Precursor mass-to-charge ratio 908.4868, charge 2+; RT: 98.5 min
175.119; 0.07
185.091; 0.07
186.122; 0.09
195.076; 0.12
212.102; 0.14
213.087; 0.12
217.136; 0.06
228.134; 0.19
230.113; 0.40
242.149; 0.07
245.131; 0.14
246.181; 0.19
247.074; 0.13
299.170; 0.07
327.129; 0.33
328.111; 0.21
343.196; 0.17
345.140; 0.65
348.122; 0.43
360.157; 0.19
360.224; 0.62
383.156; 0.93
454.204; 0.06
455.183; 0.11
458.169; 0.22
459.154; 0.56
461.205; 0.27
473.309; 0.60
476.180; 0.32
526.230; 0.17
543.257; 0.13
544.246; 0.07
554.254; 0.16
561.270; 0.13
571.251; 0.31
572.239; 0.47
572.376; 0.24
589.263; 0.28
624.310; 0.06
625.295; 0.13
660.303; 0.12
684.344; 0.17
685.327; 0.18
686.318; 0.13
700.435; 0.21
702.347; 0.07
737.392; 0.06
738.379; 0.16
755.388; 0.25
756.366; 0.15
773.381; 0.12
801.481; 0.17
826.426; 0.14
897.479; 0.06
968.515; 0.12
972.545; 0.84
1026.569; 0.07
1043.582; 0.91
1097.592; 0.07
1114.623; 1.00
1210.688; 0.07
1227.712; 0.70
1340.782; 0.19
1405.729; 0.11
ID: QTDMLLAAGNTGAVINVK [very high, 99%]
Modified residues: none | Formula: C77H134N22O26S | Theoretical neutral mass: 1814.9560 Da | Precursor error: +1.7 ppm | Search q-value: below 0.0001 | Source protein: 2-dehydro-3-deoxyphosphooctonate aldolase (kdsA, Q5LUV5) | Position in protein: 119-136 | Protein's organism: Ruegeria pomeroyi | Measured neutral mass: 1814.959 Da
Assignments: y2 (246.181), y3 (360.224), y4 (473.309), y5 (572.376), y7 (700.435), y8 (801.481), y10 (972.545), y11 (1043.582), y12 (1114.623), y13 (1227.712), y14 (1340.782), b2 (230.113), b3 (345.140), b4 (476.180), b5 (589.263), b6 (702.347), b7 (773.381), y3-NH3 (343.196), y12-NH3 (1097.592), y13-NH3 (1210.688), b2-H2O (212.102), b2-NH3 (213.087), b3-H2O (327.129), b3-NH3 (328.111), b4-H2O (458.169), b4-NH3 (459.154), b5-H2O (571.251), b5-NH3 (572.239), b6-NH3 (685.327), a5 (561.270), int ML-CO (217.136), int IN (228.134), int ML (245.131), int DM (247.074), int TDM (348.122), int DML (360.157), int TDML (461.205)

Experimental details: Organisms in this study: Alteromonas macleodii and Ruegeria pomeroyi DSS-3. Sample conditions: strain: DSS-3; material: cells; medium: acetate. Enzyme used for proteolysis: trypsin. These spectra were measured on Orbitrap Fusion.